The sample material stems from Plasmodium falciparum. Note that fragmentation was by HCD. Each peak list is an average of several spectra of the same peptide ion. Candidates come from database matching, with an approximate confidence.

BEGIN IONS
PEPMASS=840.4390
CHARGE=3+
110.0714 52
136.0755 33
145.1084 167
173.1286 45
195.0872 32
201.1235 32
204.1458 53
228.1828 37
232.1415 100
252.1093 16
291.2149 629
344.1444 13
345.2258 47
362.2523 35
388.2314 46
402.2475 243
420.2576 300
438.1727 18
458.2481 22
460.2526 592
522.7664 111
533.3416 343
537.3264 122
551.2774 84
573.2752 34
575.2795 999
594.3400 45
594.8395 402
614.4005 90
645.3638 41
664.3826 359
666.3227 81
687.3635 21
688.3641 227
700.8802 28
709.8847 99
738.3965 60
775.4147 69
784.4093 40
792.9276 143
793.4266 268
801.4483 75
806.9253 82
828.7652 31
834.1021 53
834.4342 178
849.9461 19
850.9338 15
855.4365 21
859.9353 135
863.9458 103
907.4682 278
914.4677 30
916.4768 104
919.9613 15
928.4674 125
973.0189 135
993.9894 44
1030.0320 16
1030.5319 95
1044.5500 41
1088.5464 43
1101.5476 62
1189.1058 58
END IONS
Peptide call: [+144.1021]-SIDDIIK[+144.1021]DTEGHNEMLEK[+144.1021]
Match confidence: almost certain
Alternative assignments: none
Modifications: an iTRAQ 4-plex tag on the N-terminus, an iTRAQ 4-plex tag on K7 and an iTRAQ 4-plex tag on K18 | Elemental formula: C99[13C]9H179N26[15N]3O37S | Theoretical neutral mass: 2518.2950 Da | Explained intensity: 90% | Bond coverage: 17 of 17 | Residues whose order the peaks leave open: none
Explained peaks: immonium H = 110.0714, whole tag = 145.1084, int(GH) = 195.0872, a1 = 204.1458, b1 = 232.1415, int(HN) = 252.1093, y1 = 291.2149, int(IDD) = 344.1444, b2 = 345.2258, int(K[+144.1021]D) = 388.2314, y2-H2O = 402.2475, y2 = 420.2576, int(EGHN) = 438.1727, b3 = 460.2526, y7 2+ = 522.7664, y3 = 533.3416, b7 2+ = 537.3264, y8 2+ = 551.2774, b4 = 575.2795, b8 2+ = 594.8395, int(DIIK[+144.1021]) = 614.4005, b9 2+ = 645.3638, y4 = 664.3826, y10 2+ = 666.3227, y15 3+ = 687.3635, b5 = 688.3641, b10-H2O 2+ = 700.8802, b10 2+ = 709.8847, b11 2+ = 738.3965, y5-H2O = 775.4147, y5 = 793.4266, b6 = 801.4483, b12 2+ = 806.9253, precursor-H2O 3+ = 834.4342, y12-H2O 2+ = 850.9338, b13-NH3 2+ = 855.4365, y12 2+ = 859.9353, b13 2+ = 863.9458, y6 = 907.4682, y13 2+ = 916.4768, b14-NH3 2+ = 919.9613, b14 2+ = 928.4674, y14 2+ = 973.0189, b15 2+ = 993.9894, y15 2+ = 1030.5319, y8 = 1101.5476